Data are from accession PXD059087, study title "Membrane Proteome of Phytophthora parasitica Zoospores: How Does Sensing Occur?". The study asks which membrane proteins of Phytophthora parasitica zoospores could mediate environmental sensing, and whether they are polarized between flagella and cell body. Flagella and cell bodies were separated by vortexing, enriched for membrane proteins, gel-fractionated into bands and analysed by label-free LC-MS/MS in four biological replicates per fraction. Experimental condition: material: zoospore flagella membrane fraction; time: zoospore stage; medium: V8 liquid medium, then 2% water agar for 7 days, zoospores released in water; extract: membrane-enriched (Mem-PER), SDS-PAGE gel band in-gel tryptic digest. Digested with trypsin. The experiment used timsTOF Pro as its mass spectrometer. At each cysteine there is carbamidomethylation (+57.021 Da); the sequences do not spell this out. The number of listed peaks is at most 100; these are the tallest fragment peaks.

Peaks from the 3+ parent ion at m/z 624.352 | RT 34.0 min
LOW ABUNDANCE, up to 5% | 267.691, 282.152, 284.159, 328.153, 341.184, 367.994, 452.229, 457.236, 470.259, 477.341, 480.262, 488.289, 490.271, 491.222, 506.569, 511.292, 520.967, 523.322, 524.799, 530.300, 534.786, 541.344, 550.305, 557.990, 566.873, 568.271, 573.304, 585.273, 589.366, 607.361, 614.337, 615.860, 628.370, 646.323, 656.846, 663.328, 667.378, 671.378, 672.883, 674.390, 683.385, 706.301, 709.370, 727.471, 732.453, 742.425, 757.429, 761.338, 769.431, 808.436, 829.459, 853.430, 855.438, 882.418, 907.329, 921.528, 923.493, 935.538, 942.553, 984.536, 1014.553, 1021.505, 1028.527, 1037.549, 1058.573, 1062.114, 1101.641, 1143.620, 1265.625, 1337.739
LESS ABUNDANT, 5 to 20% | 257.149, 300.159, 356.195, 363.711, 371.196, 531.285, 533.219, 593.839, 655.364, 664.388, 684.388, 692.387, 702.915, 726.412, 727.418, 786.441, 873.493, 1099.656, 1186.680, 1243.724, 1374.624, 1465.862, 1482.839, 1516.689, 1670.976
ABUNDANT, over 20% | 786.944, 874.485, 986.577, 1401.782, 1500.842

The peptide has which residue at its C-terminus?
Lysine [K].

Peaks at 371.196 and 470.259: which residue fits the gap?
The spacing comes out at 99.063. That corresponds to valine (V), residue mass 99.068.

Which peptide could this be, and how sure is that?
EAVAVGTGSLIFHDITLK
Estimated confidence: 99%
Lower-ranked matches: none close

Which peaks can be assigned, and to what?
b3 = 300.159, y6^2+ = 363.711, b4 = 371.196, b5 = 470.259, y5 = 589.366, y10^2+ = 593.839, y12^2+ = 672.883, y13-H2O^2+ = 692.387, y6 = 726.412, y14-NH3^2+ = 742.425, y15^2+ = 786.441, y7 = 873.493, y8 = 986.577, y9 = 1099.656, y10 = 1186.680, y11 = 1243.724, y13 = 1401.782, y14-H2O = 1482.839, y14 = 1500.842, y16 = 1670.976

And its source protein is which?
enoyl-[acyl-carrier-protein] reductase (AM588_10000962, A0A0W8CNK2), residues 268 to 285; number of other genes with the same peptide: 2.